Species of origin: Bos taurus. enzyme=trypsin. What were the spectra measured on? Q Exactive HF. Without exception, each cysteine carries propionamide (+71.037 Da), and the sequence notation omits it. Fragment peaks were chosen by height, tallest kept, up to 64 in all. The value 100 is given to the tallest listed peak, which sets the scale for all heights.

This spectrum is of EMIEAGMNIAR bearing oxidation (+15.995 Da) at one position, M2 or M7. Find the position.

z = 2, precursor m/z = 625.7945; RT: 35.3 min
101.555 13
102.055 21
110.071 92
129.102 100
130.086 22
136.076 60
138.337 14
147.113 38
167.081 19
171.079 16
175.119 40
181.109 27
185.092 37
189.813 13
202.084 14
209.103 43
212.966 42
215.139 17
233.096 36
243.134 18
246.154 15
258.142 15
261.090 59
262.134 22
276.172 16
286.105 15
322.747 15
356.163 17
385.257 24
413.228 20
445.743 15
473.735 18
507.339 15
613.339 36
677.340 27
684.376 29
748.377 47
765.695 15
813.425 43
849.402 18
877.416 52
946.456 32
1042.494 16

The ion evidence from b2 at 261.090, y7 at 748.377 and y8 at 877.416 matches a modified M7 and not a modification on M2. The modification lies on M7, hence EMIEAGM(+15.99)NIAR.

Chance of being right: 99%
Fragment annotation: 261.090 -> b2; 877.416 -> y8; 748.377 -> y7; 813.425 -> y8-64; 175.119 -> y1; 233.096 -> a2; 613.339 -> y6-64; 684.376 -> y7-64; 677.340 -> y6; 102.055 -> a1; 356.163 -> b3-18; 246.154 -> y2